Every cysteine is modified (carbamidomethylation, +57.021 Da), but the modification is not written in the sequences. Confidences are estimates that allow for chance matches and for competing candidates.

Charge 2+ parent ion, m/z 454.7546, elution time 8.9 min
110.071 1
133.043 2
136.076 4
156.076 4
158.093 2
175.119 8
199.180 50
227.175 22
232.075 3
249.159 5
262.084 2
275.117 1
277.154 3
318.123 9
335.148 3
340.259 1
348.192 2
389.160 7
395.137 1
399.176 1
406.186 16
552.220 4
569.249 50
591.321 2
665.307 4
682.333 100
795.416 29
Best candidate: ILLYACR, probability 0.99
Modified residues: only the fixed ones; Molecular formula: C41H69N11O10S; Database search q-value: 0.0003
Fragment assignments: 175.119 -> y(1)+ +R; 335.148 -> y(2)+ +C; 406.186 -> y(3)+ +A; 569.249 -> y(4)+ +Y; 682.333 -> y(5)+ +L; 795.416 -> y(6)+ +L; 227.175 -> b(2)+ +IL; 340.259 -> b(3)+ +L; 158.093 -> y(1)-NH3+; 318.123 -> y(2)-NH3+; 389.160 -> y(3)-NH3+; 552.220 -> y(4)-NH3+; 665.307 -> y(5)-NH3+; 199.180 -> a(2)+; 232.075 -> int(AC); 249.159 -> int(LY-CO); 277.154 -> int(LY); 348.192 -> int(LYA); 395.137 -> int(YAC); 133.043 -> Imm-C(cam); 136.076 -> Imm-Y

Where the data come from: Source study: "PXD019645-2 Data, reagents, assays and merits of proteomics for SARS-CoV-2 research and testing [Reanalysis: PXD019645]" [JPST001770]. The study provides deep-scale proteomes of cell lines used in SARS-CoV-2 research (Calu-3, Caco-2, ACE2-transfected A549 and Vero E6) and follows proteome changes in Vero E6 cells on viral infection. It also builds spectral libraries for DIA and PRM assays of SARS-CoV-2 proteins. Cleaved with trypsin. The instrument used was Orbitrap Fusion Lumos.